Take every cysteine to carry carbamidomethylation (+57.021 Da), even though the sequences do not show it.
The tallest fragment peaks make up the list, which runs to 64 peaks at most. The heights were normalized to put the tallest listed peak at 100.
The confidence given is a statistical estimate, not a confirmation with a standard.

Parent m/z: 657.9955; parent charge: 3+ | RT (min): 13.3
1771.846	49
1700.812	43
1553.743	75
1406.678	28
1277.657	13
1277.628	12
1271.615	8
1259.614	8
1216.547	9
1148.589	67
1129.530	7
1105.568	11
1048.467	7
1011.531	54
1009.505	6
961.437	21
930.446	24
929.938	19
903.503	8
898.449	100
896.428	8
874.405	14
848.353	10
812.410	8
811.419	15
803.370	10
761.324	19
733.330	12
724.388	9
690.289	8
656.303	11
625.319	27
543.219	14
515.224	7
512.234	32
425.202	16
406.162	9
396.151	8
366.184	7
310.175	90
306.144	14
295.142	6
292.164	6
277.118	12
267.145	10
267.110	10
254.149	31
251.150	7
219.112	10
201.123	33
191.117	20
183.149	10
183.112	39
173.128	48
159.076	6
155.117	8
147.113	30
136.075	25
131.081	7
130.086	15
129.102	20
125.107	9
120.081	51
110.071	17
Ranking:
#1 LSAFFEEHISSVLSDYK [almost certain, 99%]
Modified residues: none
Formula: C91H134N20O29
Mass error: +1.1 ppm
Share of listed intensity explained: 84%
Cleavages seen: 16 of 16
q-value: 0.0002
Order taken from the database: none
Peak annotations: 147.11 (y(1)); 310.18 (y(2)); 425.20 (y(3)); 512.23 (y(4)); 625.32 (y(5)); 724.39 (y(6)); 811.42 (y(7)); 898.45 (y(8)); 1011.53 (y(9)); 1148.59 (y(10)); 1277.63 (y(11)); 1406.68 (y(12)); 1553.74 (y(13)); 1700.81 (y(14)); 1771.85 (y(15)); 929.94 (y(16)^2+); 201.12 (b(2)); 961.44 (b(8)); 129.10 (y(1)-H2O); 130.09 (y(1)-NH3); 292.16 (y(2)-H2O); 1259.61 (y(11)-H2O); 183.11 (b(2)-H2O); 254.15 (b(3)-H2O); 173.13 (a(2)); 131.08 (internal-SA-CO); 159.08 (internal-SA); 191.12 (internal-AF-CO); 219.11 (internal-AF); 251.15 (internal-HI); 267.11 (internal-EH); 277.12 (internal-FE); 295.14 (internal-FF); 306.14 (internal-SAF); 396.15 (internal-EEH); 406.16 (internal-FEE); 543.22 (internal-FEEH); 110.07 (imm. H); 120.08 (imm. F); 136.08 (imm. Y); 930.45 (y(16)^2+ 13C)

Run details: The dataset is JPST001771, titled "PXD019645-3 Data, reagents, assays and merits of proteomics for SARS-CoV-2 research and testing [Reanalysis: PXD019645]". Conditions of this sample: material: cells. Cleavage enzyme: trypsin. Run on Orbitrap Fusion Lumos.